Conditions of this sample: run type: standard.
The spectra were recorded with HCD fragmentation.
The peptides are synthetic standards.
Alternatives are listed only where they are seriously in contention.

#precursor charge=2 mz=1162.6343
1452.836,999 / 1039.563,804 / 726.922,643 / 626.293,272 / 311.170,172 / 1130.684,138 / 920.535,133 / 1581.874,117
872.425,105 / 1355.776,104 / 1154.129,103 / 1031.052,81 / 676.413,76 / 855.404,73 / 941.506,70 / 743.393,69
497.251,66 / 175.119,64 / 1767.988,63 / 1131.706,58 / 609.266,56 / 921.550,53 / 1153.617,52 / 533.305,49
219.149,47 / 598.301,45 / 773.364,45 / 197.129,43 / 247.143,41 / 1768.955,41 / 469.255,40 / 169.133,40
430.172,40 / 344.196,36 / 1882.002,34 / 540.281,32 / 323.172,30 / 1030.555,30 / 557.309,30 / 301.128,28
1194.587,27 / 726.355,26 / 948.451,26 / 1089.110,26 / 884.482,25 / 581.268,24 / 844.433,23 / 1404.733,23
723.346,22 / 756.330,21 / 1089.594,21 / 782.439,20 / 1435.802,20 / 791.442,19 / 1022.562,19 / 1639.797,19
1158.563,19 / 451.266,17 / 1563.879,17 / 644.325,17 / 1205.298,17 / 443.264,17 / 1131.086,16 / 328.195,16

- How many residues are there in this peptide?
  19 residues in total.

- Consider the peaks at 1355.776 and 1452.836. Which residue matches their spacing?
  Taking the difference yields 97.060, in agreement with proline (P), residue mass 97.053.

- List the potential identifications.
  FVPVNWEPPQPLPFPKYLR
Posterior probability: 99%

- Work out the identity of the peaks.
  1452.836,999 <y12> / 1039.563,804 <y17(2+)> / 726.922,643 <y12(2+)> / 626.293,272 <internal PVNWE> / 311.170,172 <internal PVN> / 1130.684,138 <y9> / 920.535,133 <y7> / 1581.874,117 <y13>
872.425,105 <b7> / 1355.776,104 <y11> / 1154.129,103 <prec-NH3(2+)> / 1031.052,81 <y17-NH3(2+)> / 676.413,76 <y5> / 855.404,73 <b7-NH3> / 941.506,70 <y15(2+)> / 743.393,69 <b6>
497.251,66 <internal PVNW> / 175.119,64 <y1> / 1767.988,63 <unassigned> / 1131.706,58 <unassigned> / 609.266,56 <unassigned> / 921.550,53 <unassigned> / 1153.617,52 <prec-H2O(2+)> / 533.305,49 <internal PPQPL>
219.149,47 <a2> / 598.301,45 <unassigned> / 773.364,45 <unassigned> / 197.129,43 <internal VP> / 247.143,41 <b2> / 1768.955,41 <unassigned> / 469.255,40 <unassigned> / 169.133,40 <internal VP-CO>
430.172,40 <internal NWE> / 344.196,36 <b3> / 1882.002,34 <y15> / 540.281,32 <b5-NH3> / 323.172,30 <internal PPQ> / 1030.555,30 <y17-H2O(2+)> / 557.309,30 <b5> / 301.128,28 <internal NW>
1194.587,27 <b10> / 726.355,26 <b6-NH3> / 948.451,26 <unassigned> / 1089.110,26 <y18(2+)> / 884.482,25 <y14(2+)> / 581.268,24 <unassigned> / 844.433,23 <a7> / 1404.733,23 <b12>
723.346,22 <internal PVNWEP> / 756.330,21 <unassigned> / 1089.594,21 <unassigned> / 782.439,20 <y13-H2O(2+)> / 1435.802,20 <y12-NH3> / 791.442,19 <y13(2+)> / 1022.562,19 <unassigned> / 1639.797,19 <unassigned>
1158.563,19 <unassigned> / 451.266,17 <y3> / 1563.879,17 <y13-H2O> / 644.325,17 <unassigned> / 1205.298,17 <unassigned> / 443.264,17 <b4> / 1131.086,16 <unassigned> / 328.195,16 <unassigned>

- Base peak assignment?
  m/z 1452.836 corresponds to y12, i.e. the last 12 residues (PPQPLPFPKYLR), charge 1+.

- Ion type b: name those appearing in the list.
  b2, b3, b4, b5, b6, b7, b10 and b12.